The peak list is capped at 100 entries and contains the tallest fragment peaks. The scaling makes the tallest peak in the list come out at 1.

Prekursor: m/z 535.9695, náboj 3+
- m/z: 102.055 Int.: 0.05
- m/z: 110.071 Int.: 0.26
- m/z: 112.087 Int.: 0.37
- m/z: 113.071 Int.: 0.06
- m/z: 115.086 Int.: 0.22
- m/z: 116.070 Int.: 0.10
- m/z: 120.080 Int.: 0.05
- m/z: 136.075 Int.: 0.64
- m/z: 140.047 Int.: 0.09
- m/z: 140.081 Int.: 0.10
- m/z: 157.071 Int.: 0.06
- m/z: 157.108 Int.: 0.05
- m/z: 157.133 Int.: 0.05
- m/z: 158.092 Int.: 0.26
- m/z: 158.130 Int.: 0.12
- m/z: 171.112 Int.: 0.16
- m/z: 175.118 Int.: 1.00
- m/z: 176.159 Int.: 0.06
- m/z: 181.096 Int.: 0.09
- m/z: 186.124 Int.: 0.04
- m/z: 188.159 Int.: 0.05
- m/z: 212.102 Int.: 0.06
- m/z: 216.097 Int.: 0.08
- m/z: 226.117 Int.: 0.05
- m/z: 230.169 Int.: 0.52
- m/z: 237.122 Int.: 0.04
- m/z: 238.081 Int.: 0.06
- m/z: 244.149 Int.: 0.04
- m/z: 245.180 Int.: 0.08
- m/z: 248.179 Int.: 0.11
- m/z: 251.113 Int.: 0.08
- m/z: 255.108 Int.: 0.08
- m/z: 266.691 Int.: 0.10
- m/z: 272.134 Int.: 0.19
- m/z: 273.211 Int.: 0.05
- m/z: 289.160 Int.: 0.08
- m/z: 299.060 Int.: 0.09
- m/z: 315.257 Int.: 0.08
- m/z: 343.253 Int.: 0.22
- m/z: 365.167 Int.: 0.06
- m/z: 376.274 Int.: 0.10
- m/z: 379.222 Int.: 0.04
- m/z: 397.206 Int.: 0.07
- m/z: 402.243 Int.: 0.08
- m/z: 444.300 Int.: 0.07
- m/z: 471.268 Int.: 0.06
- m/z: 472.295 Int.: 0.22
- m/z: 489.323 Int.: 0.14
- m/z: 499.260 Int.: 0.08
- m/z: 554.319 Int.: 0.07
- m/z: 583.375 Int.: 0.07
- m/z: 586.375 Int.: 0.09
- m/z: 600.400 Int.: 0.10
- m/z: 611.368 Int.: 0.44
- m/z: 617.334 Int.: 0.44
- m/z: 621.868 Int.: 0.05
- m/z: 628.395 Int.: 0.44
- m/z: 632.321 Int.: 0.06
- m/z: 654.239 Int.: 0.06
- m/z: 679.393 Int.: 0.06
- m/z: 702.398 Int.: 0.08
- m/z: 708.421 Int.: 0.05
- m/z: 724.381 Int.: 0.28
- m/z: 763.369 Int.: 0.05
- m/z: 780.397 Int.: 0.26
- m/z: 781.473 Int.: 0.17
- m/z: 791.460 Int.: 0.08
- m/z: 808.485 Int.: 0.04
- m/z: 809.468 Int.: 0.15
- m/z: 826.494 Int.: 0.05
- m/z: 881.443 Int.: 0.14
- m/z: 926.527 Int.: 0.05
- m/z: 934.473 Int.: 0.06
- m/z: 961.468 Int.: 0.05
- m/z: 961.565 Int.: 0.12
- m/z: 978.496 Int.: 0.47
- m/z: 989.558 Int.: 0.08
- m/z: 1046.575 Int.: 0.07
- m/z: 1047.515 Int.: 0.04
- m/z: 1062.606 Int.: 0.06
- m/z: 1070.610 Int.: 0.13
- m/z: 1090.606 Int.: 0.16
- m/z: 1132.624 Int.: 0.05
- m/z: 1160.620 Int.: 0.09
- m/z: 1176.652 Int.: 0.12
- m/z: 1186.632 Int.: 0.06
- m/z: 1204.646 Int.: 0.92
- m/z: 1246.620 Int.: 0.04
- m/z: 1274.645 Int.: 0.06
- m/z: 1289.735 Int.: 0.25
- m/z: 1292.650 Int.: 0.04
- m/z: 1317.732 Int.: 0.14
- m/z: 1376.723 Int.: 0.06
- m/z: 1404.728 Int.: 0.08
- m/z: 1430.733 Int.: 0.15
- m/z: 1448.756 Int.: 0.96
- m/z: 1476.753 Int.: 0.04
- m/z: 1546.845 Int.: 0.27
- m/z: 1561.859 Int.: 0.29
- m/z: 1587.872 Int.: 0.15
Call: (+229.16)-IERPTYTNLNR, probability 99%
Theoretical neutral mass: 1604.8837 Da | Precursor mass error: +1.8 ppm | Explained intensity: 57% | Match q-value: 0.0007 | Peptide ends: one end was not made by the enzyme
Fragment ions: 102.055: Imm-E; 112.087: Imm-R-NH3; 136.075: Imm-Y; 157.108: y1-H2O; 158.092: y1-NH3; 175.118: y1; 216.097: internal TN; 230.169: tag ion; 272.134: y2-NH3; 289.160: y2; 315.257: a1; 343.253: b1; 402.243: y3; 444.300: a2; 472.295: b2; 499.260: y4-NH3; 600.400: a3; 611.368: b3-NH3; 617.334: y5; 628.395: b3; 632.321: y10²⁺; 708.421: b4-NH3; 763.369: y6-NH3; 780.397: y6; 808.485: b5-H2O; 809.468: b5-NH3; 826.494: b5; 881.443: y7; 961.468: y8-NH3; 961.565: a6; 978.496: y8; 989.558: b6; 1062.606: a7; 1090.606: b7; 1176.652: a8; 1186.632: b8-H2O; 1204.646: b8; 1246.620: y10-NH3; 1289.735: a9; 1317.732: b9

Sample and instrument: The sample derives from Nematostella vectensis. Sample details: material: decellularized mesoglea (extracellular matrix). Digest: trypsin. Spectra from Q Exactive.